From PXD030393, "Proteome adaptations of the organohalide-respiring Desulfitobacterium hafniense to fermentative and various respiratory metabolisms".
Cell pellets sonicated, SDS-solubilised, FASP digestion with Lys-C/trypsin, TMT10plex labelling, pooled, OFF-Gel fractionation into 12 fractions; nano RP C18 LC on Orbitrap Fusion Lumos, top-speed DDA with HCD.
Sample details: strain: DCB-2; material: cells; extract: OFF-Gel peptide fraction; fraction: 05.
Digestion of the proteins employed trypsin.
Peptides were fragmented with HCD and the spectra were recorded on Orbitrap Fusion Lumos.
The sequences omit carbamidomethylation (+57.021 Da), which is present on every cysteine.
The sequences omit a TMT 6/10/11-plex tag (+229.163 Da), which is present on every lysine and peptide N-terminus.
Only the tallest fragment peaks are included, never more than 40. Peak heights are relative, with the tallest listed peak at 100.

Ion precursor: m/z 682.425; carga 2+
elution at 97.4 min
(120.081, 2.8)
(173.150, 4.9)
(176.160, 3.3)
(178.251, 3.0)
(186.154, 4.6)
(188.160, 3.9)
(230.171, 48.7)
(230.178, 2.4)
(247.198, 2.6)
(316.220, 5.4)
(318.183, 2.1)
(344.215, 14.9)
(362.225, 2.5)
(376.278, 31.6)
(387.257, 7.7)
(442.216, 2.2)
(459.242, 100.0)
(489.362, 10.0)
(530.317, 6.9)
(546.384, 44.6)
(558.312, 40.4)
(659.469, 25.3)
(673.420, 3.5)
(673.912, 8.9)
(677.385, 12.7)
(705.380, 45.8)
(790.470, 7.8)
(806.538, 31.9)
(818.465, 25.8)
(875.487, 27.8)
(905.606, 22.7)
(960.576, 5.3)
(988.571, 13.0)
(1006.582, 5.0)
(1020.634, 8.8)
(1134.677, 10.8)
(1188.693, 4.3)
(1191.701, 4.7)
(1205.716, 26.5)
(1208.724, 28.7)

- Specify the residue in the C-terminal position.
  Lysine (K)

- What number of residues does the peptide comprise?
  A total of 8 residues.

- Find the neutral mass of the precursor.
  Using (m/z − 1.00728) × 2, the mass is 1362.835 Da.

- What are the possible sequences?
  NDVFLGLK
Estimated confidence: confident, 99%

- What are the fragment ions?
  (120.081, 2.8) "F immonium"
(173.150, 4.9) "unknown"
(176.160, 3.3) "unknown"
(178.251, 3.0) "unknown"
(186.154, 4.6) "unknown"
(188.160, 3.9) "unknown"
(230.171, 48.7) "tag ion"
(230.178, 2.4) "unknown"
(247.198, 2.6) "unknown"
(316.220, 5.4) "a1"
(318.183, 2.1) "int(FLG)"
(344.215, 14.9) "b1"
(362.225, 2.5) "unknown"
(376.278, 31.6) "y1"
(387.257, 7.7) "unknown"
(442.216, 2.2) "b2-NH3"
(459.242, 100.0) "b2"
(489.362, 10.0) "y2"
(530.317, 6.9) "a3"
(546.384, 44.6) "y3"
(558.312, 40.4) "b3"
(659.469, 25.3) "y4"
(673.420, 3.5) "precursor-H2O++"
(673.912, 8.9) "precursor-NH3++"
(677.385, 12.7) "a4"
(705.380, 45.8) "b4"
(790.470, 7.8) "a5"
(806.538, 31.9) "y5"
(818.465, 25.8) "b5"
(875.487, 27.8) "b6"
(905.606, 22.7) "y6"
(960.576, 5.3) "a7"
(988.571, 13.0) "b7"
(1006.582, 5.0) "unknown"
(1020.634, 8.8) "y7"
(1134.677, 10.8) "unknown"
(1188.693, 4.3) "unknown"
(1191.701, 4.7) "unknown"
(1205.716, 26.5) "unknown"
(1208.724, 28.7) "unknown"

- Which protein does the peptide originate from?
  DUF1330 domain-containing protein (Dhaf_0517, B8FUT8), residues 74 to 81.

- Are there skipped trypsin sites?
  None were missed.

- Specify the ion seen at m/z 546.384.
  m/z 546.384 is y3: the last 3 residues (GLK), charge 1+.

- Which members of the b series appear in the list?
  b1, b2, b3, b4, b5, b6 and b7.